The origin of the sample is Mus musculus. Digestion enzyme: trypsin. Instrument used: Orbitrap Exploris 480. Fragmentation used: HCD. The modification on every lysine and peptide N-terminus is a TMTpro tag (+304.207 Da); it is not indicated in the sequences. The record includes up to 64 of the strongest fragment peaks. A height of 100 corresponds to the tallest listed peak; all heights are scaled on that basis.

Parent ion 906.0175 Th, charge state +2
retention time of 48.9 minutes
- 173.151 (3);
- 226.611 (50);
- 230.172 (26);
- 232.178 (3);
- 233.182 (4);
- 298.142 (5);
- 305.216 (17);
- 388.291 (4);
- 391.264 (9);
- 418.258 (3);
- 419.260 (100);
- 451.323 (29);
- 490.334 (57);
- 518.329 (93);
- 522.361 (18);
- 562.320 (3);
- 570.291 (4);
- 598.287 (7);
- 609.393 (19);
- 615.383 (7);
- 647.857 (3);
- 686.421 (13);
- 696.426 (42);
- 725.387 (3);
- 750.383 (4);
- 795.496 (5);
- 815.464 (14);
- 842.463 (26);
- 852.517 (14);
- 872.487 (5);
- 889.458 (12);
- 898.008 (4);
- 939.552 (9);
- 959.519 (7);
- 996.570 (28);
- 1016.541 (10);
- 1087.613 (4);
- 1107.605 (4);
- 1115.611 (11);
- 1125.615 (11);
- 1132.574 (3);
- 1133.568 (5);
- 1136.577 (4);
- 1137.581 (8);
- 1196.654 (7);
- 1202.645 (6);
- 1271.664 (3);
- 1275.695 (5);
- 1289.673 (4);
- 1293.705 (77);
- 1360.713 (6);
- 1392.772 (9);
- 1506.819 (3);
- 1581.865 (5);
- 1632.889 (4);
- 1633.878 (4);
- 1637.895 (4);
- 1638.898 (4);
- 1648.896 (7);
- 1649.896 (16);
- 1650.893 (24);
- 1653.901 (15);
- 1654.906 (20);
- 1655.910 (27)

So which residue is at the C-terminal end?
Lysine, symbol K.

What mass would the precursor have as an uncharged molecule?
The neutral mass is 1810.020 Da, from (m/z − 1.00728) × 2.

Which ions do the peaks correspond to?
298.14 -> internal PAE; 305.22 -> intact tag; 391.26 -> a(1)+; 419.26 -> b(1)+; 451.32 -> y(1)+; 490.33 -> a(2)+; 518.33 -> b(2)+; 522.36 -> y(2)+; 609.39 -> y(3)+; 615.38 -> b(3)+; 686.42 -> b(4)+; 696.43 -> y(4)+; 795.50 -> y(5)+; 815.46 -> b(5)+; 852.52 -> y(6)+; 872.49 -> b(6)+; 939.55 -> y(7)+; 959.52 -> b(7)+; 996.57 -> y(8)+; 1016.54 -> b(8)+; 1087.61 -> a(9)+; 1107.61 -> y(9)-H2O+; 1115.61 -> b(9)+; 1125.62 -> y(9)+; 1196.65 -> y(10)+; 1202.65 -> b(10)+; 1271.66 -> b(11)-H2O+; 1275.70 -> y(11)-H2O+; 1289.67 -> b(11)+; 1293.71 -> y(11)+; 1360.71 -> b(12)+; 1392.77 -> y(12)+

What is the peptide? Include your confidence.
NVPAEGSGVSSAK [very strong, 99%]

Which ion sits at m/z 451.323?
The peak at m/z 451.323 is assigned to y(1)+, which represents the last residue (K), charge 1+.

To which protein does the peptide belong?
Alpha-1A adrenergic receptor (Adra1a, P97718), residues 240 to 252.

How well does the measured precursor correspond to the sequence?
Referenced to the computed m/z of 906.0114, the error is +6.8 ppm.

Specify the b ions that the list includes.
b1, b2, b3, b4, b5, b6, b7, b8, b9, b10, b11 and b12.